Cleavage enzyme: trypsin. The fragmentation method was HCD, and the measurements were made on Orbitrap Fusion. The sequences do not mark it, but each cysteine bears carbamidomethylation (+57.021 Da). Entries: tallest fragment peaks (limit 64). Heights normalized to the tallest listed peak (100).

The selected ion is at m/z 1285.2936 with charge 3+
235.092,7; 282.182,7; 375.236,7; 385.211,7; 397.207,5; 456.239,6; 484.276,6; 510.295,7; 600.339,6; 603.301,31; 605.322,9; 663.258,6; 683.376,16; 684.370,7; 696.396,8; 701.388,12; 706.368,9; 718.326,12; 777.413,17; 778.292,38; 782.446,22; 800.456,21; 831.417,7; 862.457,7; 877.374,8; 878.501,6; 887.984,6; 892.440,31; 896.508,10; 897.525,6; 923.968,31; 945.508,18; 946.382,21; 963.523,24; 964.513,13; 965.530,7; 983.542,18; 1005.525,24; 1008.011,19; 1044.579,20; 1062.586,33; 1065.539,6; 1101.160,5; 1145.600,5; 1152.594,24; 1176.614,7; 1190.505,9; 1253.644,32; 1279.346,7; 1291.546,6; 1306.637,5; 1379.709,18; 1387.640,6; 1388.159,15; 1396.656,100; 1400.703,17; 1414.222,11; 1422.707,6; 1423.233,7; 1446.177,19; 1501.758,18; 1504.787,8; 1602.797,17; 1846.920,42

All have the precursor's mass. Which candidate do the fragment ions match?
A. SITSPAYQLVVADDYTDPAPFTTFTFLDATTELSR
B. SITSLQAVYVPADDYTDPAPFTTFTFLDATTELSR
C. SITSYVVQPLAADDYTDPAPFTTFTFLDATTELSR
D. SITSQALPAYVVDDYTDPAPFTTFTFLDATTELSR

SITSLQAVYVPADDYTDPAPFTTFTFLDATTELSR, listed as B.

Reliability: 99%
Annotated peaks: y3 (375.236), b5-H2O (484.276), y5 (605.322), b7-H2O (683.376), b7 (701.388), y6 (706.368), y7 (777.413), b8-H2O (782.446), b8 (800.456), y8 (892.440), y16^2 (923.968), b9-H2O (945.508), b9 (963.523), y9 (1005.525), y18^2 (1008.011), b10-H2O (1044.579), b10 (1062.586), y19^2 (1065.539), y10 (1152.594), y11 (1253.644), y25-H2O^2 (1387.640), y25-NH3^2 (1388.159), y25^2 (1396.656), y12 (1400.703), y26^2 (1446.177), y13 (1501.758), y14 (1602.797), y16 (1846.920)